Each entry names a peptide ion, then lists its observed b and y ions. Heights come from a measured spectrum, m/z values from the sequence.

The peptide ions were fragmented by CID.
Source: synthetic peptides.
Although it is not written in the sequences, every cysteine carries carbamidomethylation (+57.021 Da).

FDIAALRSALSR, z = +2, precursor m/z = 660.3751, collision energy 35
376.187	10	b3
472.785	10	y9++
529.803	999	b10++
533.304	40	y5
787.446	20	b7
945.515	10	b9
1058.599	20	b10
1145.631	20	b11

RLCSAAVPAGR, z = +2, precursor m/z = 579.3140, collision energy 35
175.119	68	y1
400.230	227	y4
499.299	68	y5
517.255	45	b4
570.336	272	y6
641.373	114	y7
659.329	159	b6
728.405	114	y8
758.398	999	b7
888.436	182	y9
926.488	91	b9
983.509	250	b10
1001.520	295	y10

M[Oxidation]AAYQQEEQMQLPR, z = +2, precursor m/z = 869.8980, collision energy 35
272.172	565	y2
290.117	81	b3
385.256	494	y3
451.232	20	y7++
453.180	91	b4
513.314	333	y4
579.782	30	y9++
581.239	121	b5
644.355	444	y5
709.297	131	b6
725.343	81	y11++
760.862	81	y12++
772.413	242	y6
796.380	61	y13++
838.340	394	b7
901.456	414	y7
967.383	131	b8
1030.499	454	y8
1095.441	202	b9
1158.557	575	y9
1226.482	212	b10
1286.616	373	y10
1354.540	474	b11
1449.679	434	y11
1467.624	999	b12
1520.716	111	y12
1564.677	50	b13
1591.753	50	y13

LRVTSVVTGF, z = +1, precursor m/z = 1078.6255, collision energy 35
324.155	20	y3
369.261	90	b3
423.224	40	y4
470.309	60	b4
522.292	130	y5
557.341	120	b5
609.324	40	y6
656.409	210	b6
710.372	80	y7
755.477	190	b7
809.440	30	y8
856.525	120	b8
913.547	999	b9
965.541	70	y9

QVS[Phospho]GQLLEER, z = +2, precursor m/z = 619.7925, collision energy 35
175.119	20	y1
228.134	40	b2
304.162	440	y2
394.219	10	y6++
395.133	70	b3
433.204	999	y3
452.154	50	b4
506.229	50	y8++
546.288	689	y4
555.763	60	y9++
580.213	80	b5
659.372	579	y5
693.297	50	b6
787.431	60	y6
806.381	50	b7
844.452	140	y7
935.423	30	b8
1011.451	190	y8
1064.466	20	b9

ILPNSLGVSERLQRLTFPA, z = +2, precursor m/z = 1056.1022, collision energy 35
334.176	27	y3
435.224	27	y4
525.303	41	b5
551.330	137	y9++
638.387	55	b6
659.367	14	y11++
695.409	55	b7
704.409	137	y6
708.902	41	y12++
737.412	150	y13++
782.452	246	b14++
794.477	123	b8
832.468	246	y7
837.470	205	y15++
838.994	96	b15++
881.509	137	b9
889.518	260	b16++
894.492	55	y16++
943.018	999	y17++
945.552	383	y8
963.052	479	b17++
999.560	150	y18++
1010.552	315	b10
1011.578	534	b18++
1101.653	465	y9
1166.653	164	b11
1230.695	55	y10
1279.737	96	b12
1317.727	55	y11
1407.795	68	b13
1416.796	27	y12
1473.817	68	y13
1885.029	14	y17

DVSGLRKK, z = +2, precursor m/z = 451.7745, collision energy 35
147.113	92	y1
215.103	210	b2
275.208	26	y2
301.211	39	y5++
302.135	53	b3
344.727	828	y6++
359.156	26	b4
378.722	26	b7++
394.261	999	y7++
431.309	118	y3
472.240	13	b5
544.393	53	y4
601.414	237	y5
628.341	79	b6
688.446	776	y6
756.436	434	b7

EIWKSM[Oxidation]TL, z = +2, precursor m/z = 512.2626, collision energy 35
233.150	300	y2
243.134	200	b2
380.185	50	y3
391.199	400	y6++
429.213	100	b3
446.715	999	b7++
447.741	200	y7++
467.217	400	y4
595.312	400	y5
781.391	749	y6
791.376	100	b6
892.423	100	b7

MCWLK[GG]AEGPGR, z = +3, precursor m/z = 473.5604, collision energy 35
165.100	20	y3++
175.119	50	y1
232.140	30	y2
258.132	60	y5++
292.078	210	b2
293.651	50	y6++
329.193	310	y3
386.215	999	y4
414.720	529	y7++
417.193	190	b5++
452.712	140	b6++
478.158	120	b3
515.257	430	y5
517.233	240	b7++
545.744	200	b8++
564.301	689	y9++
586.294	460	y6
591.242	440	b4
594.270	40	b9++
622.781	20	b10++
644.317	330	y10++
828.432	20	y7
833.380	70	b5
904.417	30	b6